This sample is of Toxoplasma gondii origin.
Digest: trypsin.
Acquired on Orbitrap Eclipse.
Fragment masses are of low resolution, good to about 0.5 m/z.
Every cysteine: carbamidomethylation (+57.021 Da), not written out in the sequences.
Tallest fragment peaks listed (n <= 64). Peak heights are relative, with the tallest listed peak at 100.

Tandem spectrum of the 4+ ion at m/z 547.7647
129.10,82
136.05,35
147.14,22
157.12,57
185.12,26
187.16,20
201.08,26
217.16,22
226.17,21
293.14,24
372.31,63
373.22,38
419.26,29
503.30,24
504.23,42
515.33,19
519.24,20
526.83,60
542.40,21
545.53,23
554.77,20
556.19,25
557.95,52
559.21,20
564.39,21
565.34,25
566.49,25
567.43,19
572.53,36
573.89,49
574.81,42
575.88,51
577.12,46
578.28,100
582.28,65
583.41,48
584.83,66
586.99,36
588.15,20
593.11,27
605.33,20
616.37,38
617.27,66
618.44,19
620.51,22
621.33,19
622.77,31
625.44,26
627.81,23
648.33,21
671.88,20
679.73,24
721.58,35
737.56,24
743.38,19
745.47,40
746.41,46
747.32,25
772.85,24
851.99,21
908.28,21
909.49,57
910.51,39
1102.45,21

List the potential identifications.
GVTDISAADDELDDGRADPKK [secure, 98%]

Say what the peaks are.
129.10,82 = a2 or y1-H2O
136.05,35 = unassigned
147.14,22 = y1
157.12,57 = b2
185.12,26 = unassigned
187.16,20 = unassigned
201.08,26 = unassigned
217.16,22 = unassigned
226.17,21 = unassigned
293.14,24 = unassigned
372.31,63 = y3
373.22,38 = unassigned
419.26,29 = unassigned
503.30,24 = unassigned
504.23,42 = unassigned
515.33,19 = unassigned
519.24,20 = unassigned
526.83,60 = unassigned
542.40,21 = unassigned
545.53,23 = unassigned
554.77,20 = unassigned
556.19,25 = unassigned
557.95,52 = y10^2
559.21,20 = unassigned
564.39,21 = unassigned
565.34,25 = unassigned
566.49,25 = unassigned
567.43,19 = unassigned
572.53,36 = unassigned
573.89,49 = unassigned
574.81,42 = unassigned
575.88,51 = unassigned
577.12,46 = unassigned
578.28,100 = unassigned
582.28,65 = unassigned
583.41,48 = unassigned
584.83,66 = unassigned
586.99,36 = unassigned
588.15,20 = unassigned
593.11,27 = unassigned
605.33,20 = unassigned
616.37,38 = unassigned
617.27,66 = unassigned
618.44,19 = unassigned
620.51,22 = unassigned
621.33,19 = unassigned
622.77,31 = y11^2
625.44,26 = unassigned
627.81,23 = unassigned
648.33,21 = unassigned
671.88,20 = unassigned
679.73,24 = y12^2
721.58,35 = unassigned
737.56,24 = y13^2
743.38,19 = unassigned
745.47,40 = unassigned
746.41,46 = unassigned
747.32,25 = unassigned
772.85,24 = y14^2
851.99,21 = unassigned
908.28,21 = unassigned
909.49,57 = unassigned
910.51,39 = unassigned
1102.45,21 = unassigned

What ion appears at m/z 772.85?
The ion y14^2 accounts for m/z 772.85: the last 14 residues (ADDELDDGRADPKK), charge 2+.

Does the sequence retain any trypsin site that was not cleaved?
2, on the C-terminal side of R16 and K20.

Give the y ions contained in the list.
y1, y3, y10, y11, y12, y13 and y14.

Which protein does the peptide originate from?
Phytanoyl-CoA dioxygenase (PhyH) superfamily protein (TGME49_313970, S8EXT4), residues 704 to 724.